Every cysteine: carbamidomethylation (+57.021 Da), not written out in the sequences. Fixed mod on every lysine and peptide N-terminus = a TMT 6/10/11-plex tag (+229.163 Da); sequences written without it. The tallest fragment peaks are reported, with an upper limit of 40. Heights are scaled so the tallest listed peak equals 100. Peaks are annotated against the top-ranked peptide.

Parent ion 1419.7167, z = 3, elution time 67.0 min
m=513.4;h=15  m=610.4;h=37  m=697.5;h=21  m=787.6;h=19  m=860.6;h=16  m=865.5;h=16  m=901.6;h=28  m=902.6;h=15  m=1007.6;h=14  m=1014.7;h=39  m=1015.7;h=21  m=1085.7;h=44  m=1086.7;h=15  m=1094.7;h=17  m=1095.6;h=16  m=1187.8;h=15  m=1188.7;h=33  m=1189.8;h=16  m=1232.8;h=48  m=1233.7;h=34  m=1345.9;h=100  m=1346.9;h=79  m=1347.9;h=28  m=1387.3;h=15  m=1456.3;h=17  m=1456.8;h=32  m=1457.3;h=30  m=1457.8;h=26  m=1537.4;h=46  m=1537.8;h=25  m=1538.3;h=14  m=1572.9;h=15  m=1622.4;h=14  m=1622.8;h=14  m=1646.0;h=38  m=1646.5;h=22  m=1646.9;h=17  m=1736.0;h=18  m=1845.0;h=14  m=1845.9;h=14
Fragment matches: 513.4 is y2, 610.4 is y3, 697.5 is y4, 860.6 is y5, 1007.6 is y6, 1094.7 is y7, 1456.8 is y10, 865.5 is y13²⁺, 1845.0 is y14, 1456.3 is y23²⁺, 787.6 is b5, 901.6 is b6, 1014.7 is b7, 1085.7 is b8, 1232.8 is b9, 1345.9 is b10, 1572.9 is b26-H2O²⁺, 902.6 is b6 iso1, 1015.7 is b7 iso1, 1086.7 is b8 iso1, 1233.7 is b9 iso1, 1346.9 is b10 iso1, 1845.9 is y14 iso1
Candidate: TLTEINIAFLPYESQVYSLDSADSFQSFYSPHK via the M+1 peak
Confidence: medium, 75%
Alternatives: TLTEIN(+0.98)IAFLPYESQVYSLDSADSFQSFYSPHK (very low, 5%); TLTEINIAFLPYESQVYSLDSADSFQ(+0.98)SFYSPHK (very low, 5%)
Protein match: Syntaxin-binding protein 1 (Stxbp1, O08599)
Observed mass: 4256.128 Da (M+1 peak)

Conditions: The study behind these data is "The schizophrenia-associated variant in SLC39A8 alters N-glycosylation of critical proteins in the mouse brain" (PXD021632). Sample from Mus musculus. Recorded for this sample: material: cerebral cortex; time: adult; extract: N-glycopeptides (HILIC and multi-lectin enrichment, PNGase F deglycosylated); fraction: 14. The sample was digested using trypsin. Instrument: Orbitrap Fusion Lumos (fragmentation by CID). Fragment tolerance: 0.5 m/z.